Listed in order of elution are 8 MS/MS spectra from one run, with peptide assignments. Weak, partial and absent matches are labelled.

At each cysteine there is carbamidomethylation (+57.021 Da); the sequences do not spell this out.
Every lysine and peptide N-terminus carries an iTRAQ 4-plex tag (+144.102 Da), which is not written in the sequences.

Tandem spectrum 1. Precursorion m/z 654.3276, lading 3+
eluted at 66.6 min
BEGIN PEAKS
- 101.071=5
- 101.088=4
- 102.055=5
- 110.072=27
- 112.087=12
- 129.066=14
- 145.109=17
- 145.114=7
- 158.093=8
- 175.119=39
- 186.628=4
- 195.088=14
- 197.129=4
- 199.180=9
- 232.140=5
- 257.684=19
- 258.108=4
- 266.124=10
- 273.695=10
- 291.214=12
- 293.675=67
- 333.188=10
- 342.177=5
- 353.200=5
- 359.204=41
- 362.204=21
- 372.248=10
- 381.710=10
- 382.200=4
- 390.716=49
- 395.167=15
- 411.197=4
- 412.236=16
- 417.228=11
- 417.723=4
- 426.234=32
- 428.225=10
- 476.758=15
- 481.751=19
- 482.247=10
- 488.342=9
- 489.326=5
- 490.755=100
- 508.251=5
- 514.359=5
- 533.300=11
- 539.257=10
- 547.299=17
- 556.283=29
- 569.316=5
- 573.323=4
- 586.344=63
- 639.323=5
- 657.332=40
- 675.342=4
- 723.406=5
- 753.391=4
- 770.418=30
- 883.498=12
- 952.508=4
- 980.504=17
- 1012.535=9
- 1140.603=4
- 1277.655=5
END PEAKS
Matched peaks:
| m/z | ion |
|---|---|
| 175.119 | y1 |
| 359.204 | y3 |
| 372.248 | b2 |
| 186.628 | b2++ |
| 586.344 | b4 |
| 293.675 | b4++ |
| 723.406 | b5 |
| 362.204 | b5++ |
| 390.716 | b6++ |
| 426.234 | b7++ |
| 980.504 | b8 |
| 490.755 | b8++ |
| 547.299 | b9++ |
| 158.093 | y1-NH3 |
| 342.177 | y3-NH3 |
| 428.225 | y4-H3PO4 |
| 556.283 | y5-H3PO4 |
| 657.332 | y6-H3PO4 |
| 770.418 | y7-H3PO4 |
| 883.498 | y8-H3PO4 |
| 1012.535 | y9-H3PO4 |
| 1140.603 | y11-H3PO4 |
| 1277.655 | y12-H3PO4 |
| 569.316 | b4-NH3 |
| 353.200 | b5-H2O++ |
| 381.710 | b6-H2O++ |
| 382.200 | b6-NH3++ |
| 417.228 | b7-H2O++ |
| 417.723 | b7-NH3++ |
| 481.751 | b8-H2O++ |
| 482.247 | b8-NH3++ |
| 952.508 | a8 |
| 129.066 | int GA |
| 195.088 | int HG |
| 258.108 | int GAE |
| 266.124 | int HGA |
| 395.167 | int HGAE |
| 101.071 | immonium Q |
| 102.055 | immonium E |
| 110.072 | immonium H |
| 112.087 | immonium R-NH3 |
| 145.109 | intact tag |
Proposed peptides:
- ARVDHGAEIITQS(+79.97)PSR (prob. 0.99)
Modified residues: phosphorylation on S13 | Explained intensity: 82% | Measured neutral mass: 1959.961 Da | Order not shown by the fragments: A1-R2, V3-D4, I10-S13, P14-S15

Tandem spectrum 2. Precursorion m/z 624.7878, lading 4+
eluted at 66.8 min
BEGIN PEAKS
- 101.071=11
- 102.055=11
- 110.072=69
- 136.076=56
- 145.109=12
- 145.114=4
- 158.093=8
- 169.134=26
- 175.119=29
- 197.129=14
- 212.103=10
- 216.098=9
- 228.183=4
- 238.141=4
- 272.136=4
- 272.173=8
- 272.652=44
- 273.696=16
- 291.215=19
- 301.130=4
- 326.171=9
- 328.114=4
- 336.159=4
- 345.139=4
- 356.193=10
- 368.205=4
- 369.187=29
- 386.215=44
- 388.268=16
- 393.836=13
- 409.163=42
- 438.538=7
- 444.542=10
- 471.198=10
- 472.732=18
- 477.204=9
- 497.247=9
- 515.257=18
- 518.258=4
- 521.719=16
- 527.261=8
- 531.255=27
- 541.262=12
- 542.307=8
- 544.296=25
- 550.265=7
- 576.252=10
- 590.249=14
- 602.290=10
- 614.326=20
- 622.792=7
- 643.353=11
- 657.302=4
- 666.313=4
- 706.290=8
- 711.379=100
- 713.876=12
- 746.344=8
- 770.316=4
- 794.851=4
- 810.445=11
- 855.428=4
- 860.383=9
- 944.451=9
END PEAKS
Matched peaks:
| m/z | ion |
|---|---|
| 175.119 | y1 |
| 386.215 | y3 |
| 515.257 | y4 |
| 614.326 | y5 |
| 711.379 | y6 |
| 356.193 | y6++ |
| 810.445 | y7 |
| 238.141 | b3++ |
| 521.719 | b8++ |
| 590.249 | b9++ |
| 393.836 | b9+++ |
| 477.204 | b11+++ |
| 158.093 | y1-NH3 |
| 272.136 | y2-NH3 |
| 368.205 | y3-H2O |
| 369.187 | y3-NH3 |
| 497.247 | y4-H2O |
| 544.296 | b4-H3PO4 |
| 272.652 | b4-H3PO4++ |
| 944.451 | b8-H3PO4 |
| 472.732 | b8-H3PO4++ |
| 541.262 | b9-H3PO4++ |
| 622.792 | b10-H3PO4++ |
| 666.313 | b11-H3PO4++ |
| 706.290 | b11-H2O++ |
| 770.316 | b12-H2O++ |
| 169.134 | int VP-CO |
| 197.129 | int VP |
| 212.103 | int PN |
| 216.098 | int SQ |
| 301.130 | int HY |
| 326.171 | int EVP |
| 345.139 | int SQE |
| 101.071 | immonium Q |
| 102.055 | immonium E |
| 110.072 | immonium H |
| 136.076 | immonium Y |
| 145.109 | intact tag |
Proposed peptides:
- SRSS(+79.97)PSTDHYSQEVPVEPNR (prob. 0.90)
Modified residues: phosphorylation on S4 | Explained intensity: 73% | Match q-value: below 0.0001 | Measured neutral mass: 2495.122 Da | Order not shown by the fragments: S1-S3, S4-D8, Y10-S11, Q12-E13, P18-N19

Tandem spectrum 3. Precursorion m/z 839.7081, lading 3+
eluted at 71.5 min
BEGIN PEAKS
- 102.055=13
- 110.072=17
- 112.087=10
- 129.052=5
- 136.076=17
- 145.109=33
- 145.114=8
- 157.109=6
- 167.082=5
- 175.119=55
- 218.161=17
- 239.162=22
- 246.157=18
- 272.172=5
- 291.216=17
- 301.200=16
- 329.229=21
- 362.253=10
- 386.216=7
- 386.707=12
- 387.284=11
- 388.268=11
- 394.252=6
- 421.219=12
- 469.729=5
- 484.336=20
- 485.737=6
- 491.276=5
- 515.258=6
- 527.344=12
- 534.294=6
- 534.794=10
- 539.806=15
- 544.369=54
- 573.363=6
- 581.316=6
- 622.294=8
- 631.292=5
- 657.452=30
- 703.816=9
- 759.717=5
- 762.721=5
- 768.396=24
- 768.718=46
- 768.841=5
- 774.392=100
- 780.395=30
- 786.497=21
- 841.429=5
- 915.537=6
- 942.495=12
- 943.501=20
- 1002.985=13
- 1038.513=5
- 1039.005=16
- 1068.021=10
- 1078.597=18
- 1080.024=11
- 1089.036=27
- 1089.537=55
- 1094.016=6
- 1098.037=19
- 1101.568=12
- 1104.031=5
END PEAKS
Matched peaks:
| m/z | ion |
|---|---|
| 175.119 | y1 |
| 544.369 | y3 |
| 657.452 | y4 |
| 329.229 | y4++ |
| 786.497 | y5 |
| 915.537 | y6 |
| 1078.597 | y7 |
| 539.806 | y7++ |
| 246.157 | b1 |
| 157.109 | y1-H2O |
| 527.344 | y3-NH3 |
| 386.216 | b3-H3PO4 |
| 515.258 | b4-H3PO4 |
| 386.707 | b6-H3PO4++ |
| 218.161 | a1 |
| 102.055 | immonium E |
| 112.087 | immonium R-NH3 |
| 136.076 | immonium Y |
| 145.109 | intact tag |
Proposed peptides:
- TAS(+79.97)ETRS(+79.97)EGSEYEEIPKR (prob. 0.40)
- TAS(+79.97)ETRSEGS(+79.97)EYEEIPKR (prob. 0.30)
- TASET(+79.97)RS(+79.97)EGSEYEEIPKR (prob. 0.05)
- TASET(+79.97)RSEGS(+79.97)EYEEIPKR (prob. 0.05)
Same sequence; the site is what is uncertain.
Measured neutral mass: 2516.102 Da

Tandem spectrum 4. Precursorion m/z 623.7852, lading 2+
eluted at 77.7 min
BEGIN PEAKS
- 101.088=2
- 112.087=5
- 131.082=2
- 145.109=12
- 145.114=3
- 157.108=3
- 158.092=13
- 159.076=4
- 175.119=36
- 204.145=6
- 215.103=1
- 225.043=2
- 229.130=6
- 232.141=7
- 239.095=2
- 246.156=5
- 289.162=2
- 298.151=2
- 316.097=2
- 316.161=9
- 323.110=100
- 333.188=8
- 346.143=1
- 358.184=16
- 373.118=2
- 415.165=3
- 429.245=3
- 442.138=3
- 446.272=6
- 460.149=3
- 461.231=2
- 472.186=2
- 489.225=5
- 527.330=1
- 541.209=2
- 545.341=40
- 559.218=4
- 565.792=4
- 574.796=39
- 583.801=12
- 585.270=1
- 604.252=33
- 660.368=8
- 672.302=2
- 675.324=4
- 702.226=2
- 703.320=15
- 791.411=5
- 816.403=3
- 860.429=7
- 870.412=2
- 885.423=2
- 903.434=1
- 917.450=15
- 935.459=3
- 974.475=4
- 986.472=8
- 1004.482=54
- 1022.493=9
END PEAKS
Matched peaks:
| m/z | ion |
|---|---|
| 175.119 | y1 |
| 246.156 | y2 |
| 333.188 | y3 |
| 446.272 | y4 |
| 545.341 | y5 |
| 660.368 | y6 |
| 791.411 | y7 |
| 232.141 | b1 |
| 289.162 | b2 |
| 702.226 | b5 |
| 157.108 | y1-H2O |
| 158.092 | y1-NH3 |
| 229.130 | y2-NH3 |
| 316.161 | y3-NH3 |
| 429.245 | y4-NH3 |
| 527.330 | y5-H2O |
| 860.429 | y8-H3PO4 |
| 917.450 | y9-H3PO4 |
| 358.184 | b3-H3PO4 |
| 489.225 | b4-H3PO4 |
| 604.252 | b5-H3PO4 |
| 703.320 | b6-H3PO4 |
| 816.403 | b7-H3PO4 |
| 903.434 | b8-H3PO4 |
| 974.475 | b9-H3PO4 |
| 204.145 | a1 |
| 574.796 | precursor-H3PO4++ |
| 131.082 | int SA-CO |
| 159.076 | int SA |
| 215.103 | int DV |
| 346.143 | int MDV |
| 112.087 | immonium R-NH3 |
| 145.109 | intact tag |
Proposed peptides:
- SGS(+79.97)MDVISAR (prob. 0.99)
Modified residues: phosphorylation on S3 | Explained intensity: 58% | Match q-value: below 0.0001 | Measured neutral mass: 1245.556 Da | Order not shown by the fragments: none

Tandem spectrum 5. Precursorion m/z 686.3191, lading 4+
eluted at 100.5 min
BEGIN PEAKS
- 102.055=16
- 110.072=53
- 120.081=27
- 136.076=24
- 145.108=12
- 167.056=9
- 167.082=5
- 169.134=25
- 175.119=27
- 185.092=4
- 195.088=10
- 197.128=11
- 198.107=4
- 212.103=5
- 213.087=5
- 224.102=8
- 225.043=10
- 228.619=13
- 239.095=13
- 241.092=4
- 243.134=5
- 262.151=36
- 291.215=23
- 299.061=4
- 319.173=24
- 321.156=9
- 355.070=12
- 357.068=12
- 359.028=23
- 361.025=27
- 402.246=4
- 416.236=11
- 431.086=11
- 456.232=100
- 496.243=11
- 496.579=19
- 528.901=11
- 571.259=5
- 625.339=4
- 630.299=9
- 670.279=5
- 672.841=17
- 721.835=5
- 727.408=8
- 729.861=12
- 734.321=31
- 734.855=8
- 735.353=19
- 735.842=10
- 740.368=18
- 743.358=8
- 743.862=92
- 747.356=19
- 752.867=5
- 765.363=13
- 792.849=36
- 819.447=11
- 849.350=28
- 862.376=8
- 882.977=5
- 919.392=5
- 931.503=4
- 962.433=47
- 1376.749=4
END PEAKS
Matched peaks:
| m/z | ion |
|---|---|
| 175.119 | y1 |
| 262.151 | y2 |
| 319.173 | y3 |
| 456.232 | y4 |
| 228.619 | y4++ |
| 571.259 | y5 |
| 734.321 | y6 |
| 849.350 | y7 |
| 962.433 | y8 |
| 416.236 | b2 |
| 792.849 | b12++ |
| 528.901 | b12+++ |
| 243.134 | b3-H3PO4++ |
| 747.356 | b5-H3PO4 |
| 862.376 | b6-H3PO4 |
| 630.299 | b10-H3PO4++ |
| 670.279 | b10-H2O++ |
| 743.862 | b12-H3PO4++ |
| 167.082 | int PS-H2O |
| 169.134 | int PV-CO |
| 185.092 | int PS |
| 195.088 | int HG |
| 197.128 | int PV |
| 212.103 | int NP |
| 110.072 | immonium H |
| 120.081 | immonium F |
| 136.076 | immonium Y |
| 145.108 | intact tag |
Proposed peptides:
- RDS(+79.97)FDDRGPSLNPVLDYDHGSR (prob. 0.90)
- RDSFDDRGPS(+79.97)LNPVLDYDHGSR (prob. 0.05)
Same sequence; the site is what is uncertain.
Modified residues: phosphorylation on S3 | Explained intensity: 64% | Measured neutral mass: 2741.247 Da | Order not shown by the fragments: R1-D2, S3-N12, P13-V14

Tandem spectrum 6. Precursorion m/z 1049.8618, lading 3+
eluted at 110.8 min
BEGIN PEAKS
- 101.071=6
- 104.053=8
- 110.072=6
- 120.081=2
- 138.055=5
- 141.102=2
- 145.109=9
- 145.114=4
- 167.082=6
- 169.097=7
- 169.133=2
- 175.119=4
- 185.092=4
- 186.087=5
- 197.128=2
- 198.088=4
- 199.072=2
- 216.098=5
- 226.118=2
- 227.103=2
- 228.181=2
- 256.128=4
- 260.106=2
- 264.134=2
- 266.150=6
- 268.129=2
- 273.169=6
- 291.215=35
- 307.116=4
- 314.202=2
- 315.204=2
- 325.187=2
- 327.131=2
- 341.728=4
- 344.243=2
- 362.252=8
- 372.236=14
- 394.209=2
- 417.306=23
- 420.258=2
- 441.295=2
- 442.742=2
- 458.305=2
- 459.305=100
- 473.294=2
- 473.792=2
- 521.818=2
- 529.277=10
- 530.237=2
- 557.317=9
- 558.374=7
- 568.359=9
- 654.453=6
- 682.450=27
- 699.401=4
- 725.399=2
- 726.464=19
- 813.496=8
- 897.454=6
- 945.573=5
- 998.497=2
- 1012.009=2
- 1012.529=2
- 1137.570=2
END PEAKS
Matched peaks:
| m/z | ion |
|---|---|
| 291.215 | y1 |
| 362.252 | y2 |
| 459.305 | y3 |
| 558.374 | y4 |
| 726.464 | y6 |
| 813.496 | y7 |
| 557.317 | y9++ |
| 417.306 | b1 |
| 682.450 | b4 |
| 341.728 | b4++ |
| 344.243 | y2-H2O |
| 441.295 | y3-H2O |
| 945.573 | b7-H3PO4 |
| 473.294 | b7-H3PO4++ |
| 521.818 | b8-H3PO4++ |
| 654.453 | a4 |
| 141.102 | int PA-CO |
| 167.082 | int PS-H2O |
| 169.097 | int PA |
| 169.133 | int PV-CO |
| 185.092 | int PS |
| 197.128 | int PV |
| 198.088 | int QS-H2O |
| 216.098 | int QS |
| 256.128 | int SPA |
| 266.150 | int PPA |
| 325.187 | int PVQ |
| 101.071 | immonium Q |
| 145.109 | intact tag |
| 473.792 | b7-H3PO4++ iso1 |
Proposed peptides:
- KPPAPPS(+79.97)PVQSQS(+79.97)PSTNWSPAVPAK (prob. 0.50)
- KPPAPPS(+79.97)PVQSQSPS(+79.97)TNWSPAVPAK (prob. 0.20)
- KPPAPPS(+79.97)PVQSQSPST(+79.97)NWSPAVPAK (prob. 0.10)
- KPPAPPS(+79.97)PVQS(+79.97)QSPSTNWSPAVPAK (prob. 0.10)
Same sequence; the site is what is uncertain.
Measured neutral mass: 3146.564 Da

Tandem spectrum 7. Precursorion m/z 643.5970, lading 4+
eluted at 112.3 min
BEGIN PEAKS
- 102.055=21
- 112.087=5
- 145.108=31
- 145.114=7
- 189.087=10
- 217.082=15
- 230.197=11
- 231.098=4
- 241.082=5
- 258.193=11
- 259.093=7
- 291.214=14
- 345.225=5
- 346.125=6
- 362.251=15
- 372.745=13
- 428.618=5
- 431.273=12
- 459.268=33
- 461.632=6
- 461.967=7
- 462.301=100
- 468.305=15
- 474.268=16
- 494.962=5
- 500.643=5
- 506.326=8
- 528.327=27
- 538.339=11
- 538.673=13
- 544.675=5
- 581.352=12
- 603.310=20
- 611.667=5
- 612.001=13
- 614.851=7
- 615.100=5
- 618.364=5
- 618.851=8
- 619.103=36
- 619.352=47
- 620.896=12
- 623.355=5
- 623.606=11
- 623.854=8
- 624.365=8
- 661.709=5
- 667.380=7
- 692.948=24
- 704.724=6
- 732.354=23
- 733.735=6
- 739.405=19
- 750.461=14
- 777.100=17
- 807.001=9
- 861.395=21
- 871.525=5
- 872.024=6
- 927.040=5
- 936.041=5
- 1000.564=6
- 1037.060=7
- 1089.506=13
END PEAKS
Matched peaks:
| m/z | ion |
|---|---|
| 291.214 | y1 |
| 362.251 | y2 |
| 494.962 | y10+++ |
| 258.193 | b1 |
| 345.225 | b2 |
| 474.268 | b3 |
| 603.310 | b4 |
| 732.354 | b5 |
| 861.395 | b6 |
| 1089.506 | b8 |
| 611.667 | b13+++ |
| 431.273 | y3-H3PO4 |
| 528.327 | y4-H3PO4 |
| 506.326 | y8-H3PO4++ |
| 692.948 | y10-H3PO4++ |
| 750.461 | y11-H3PO4++ |
| 807.001 | y12-H3PO4++ |
| 871.525 | y13-H3PO4++ |
| 936.041 | y14-H3PO4++ |
| 1000.564 | y15-H3PO4++ |
| 230.197 | a1 |
| 619.103 | precursor-H3PO4++++ |
| 346.125 | int SEE |
| 102.055 | immonium E |
| 112.087 | immonium R-NH3 |
| 145.108 | intact tag |
| 619.352 | precursor-H3PO4++++ iso1 |
| 872.024 | y13-H3PO4++ iso1 |
Proposed peptides:
- ISEEEELDTKLTRIPS(+79.97)AK (prob. 0.98)
Modified residues: phosphorylation on S16 | Explained intensity: 49% | Measured neutral mass: 2570.359 Da | Order not shown by the fragments: L7-D8, T9-R13, I14-S16

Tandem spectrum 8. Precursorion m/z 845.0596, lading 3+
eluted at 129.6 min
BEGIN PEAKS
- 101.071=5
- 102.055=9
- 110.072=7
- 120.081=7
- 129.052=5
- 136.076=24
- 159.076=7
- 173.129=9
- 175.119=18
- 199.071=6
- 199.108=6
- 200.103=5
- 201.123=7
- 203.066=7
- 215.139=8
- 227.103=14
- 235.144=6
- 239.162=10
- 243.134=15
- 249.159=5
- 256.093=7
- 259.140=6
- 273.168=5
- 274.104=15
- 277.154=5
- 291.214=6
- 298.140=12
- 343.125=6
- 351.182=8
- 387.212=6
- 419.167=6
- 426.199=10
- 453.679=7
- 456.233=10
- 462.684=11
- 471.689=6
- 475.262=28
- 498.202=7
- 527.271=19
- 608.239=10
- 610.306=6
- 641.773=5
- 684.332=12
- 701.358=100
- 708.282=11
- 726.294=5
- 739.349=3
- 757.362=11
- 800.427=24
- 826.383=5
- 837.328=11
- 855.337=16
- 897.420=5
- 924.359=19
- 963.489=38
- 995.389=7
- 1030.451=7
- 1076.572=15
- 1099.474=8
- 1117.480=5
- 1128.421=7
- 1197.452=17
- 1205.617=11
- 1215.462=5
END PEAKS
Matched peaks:
| m/z | ion |
|---|---|
| 175.119 | y1 |
| 475.262 | y4 |
| 701.358 | y6 |
| 351.182 | y6++ |
| 800.427 | y7 |
| 963.489 | y8 |
| 1076.572 | y9 |
| 1205.617 | y10 |
| 273.168 | b1 |
| 387.212 | b2 |
| 726.294 | b5 |
| 855.337 | b6 |
| 1215.462 | b10 |
| 259.140 | y2-NH3 |
| 684.332 | y6-NH3 |
| 456.233 | b3-H3PO4 |
| 527.271 | b4-H3PO4 |
| 708.282 | b5-H2O |
| 757.362 | b6-H3PO4 |
| 837.328 | b6-H2O |
| 924.359 | b7-H2O |
| 995.389 | b8-H2O |
| 1030.451 | b9-H3PO4 |
| 1117.480 | b10-H3PO4 |
| 1197.452 | b10-H2O |
| 159.076 | int SA |
| 173.129 | int SI-CO |
| 199.108 | int PE-CO |
| 200.103 | int AQ |
| 201.123 | int SI |
| 203.066 | int DS |
| 215.139 | int IE-CO |
| 227.103 | int PE |
| 243.134 | int IE |
| 249.159 | int IY-CO |
| 256.093 | int SAD-H2O |
| 274.104 | int SAD |
| 277.154 | int IY |
| 298.140 | int PEA |
| 426.199 | int PEAQ |
| 101.071 | immonium Q |
| 102.055 | immonium E |
| 136.076 | immonium Y |
Proposed peptides:
- QNS(+79.97)ATESADSIEIYVPEAQTR (prob. 0.99)
Modified residues: phosphorylation on S3 | Explained intensity: 81% | Measured neutral mass: 2532.157 Da | Order not shown by the fragments: S3-T5, S7-S10, P16-E17, A18-T20

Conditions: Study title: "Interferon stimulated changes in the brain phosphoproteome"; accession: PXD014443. The sample was prepared from Mus musculus. The sample: material: primary astrocytes; extract: singly phosphorylated peptides; fraction: 2. Digest: trypsin. Spectra from Q Exactive.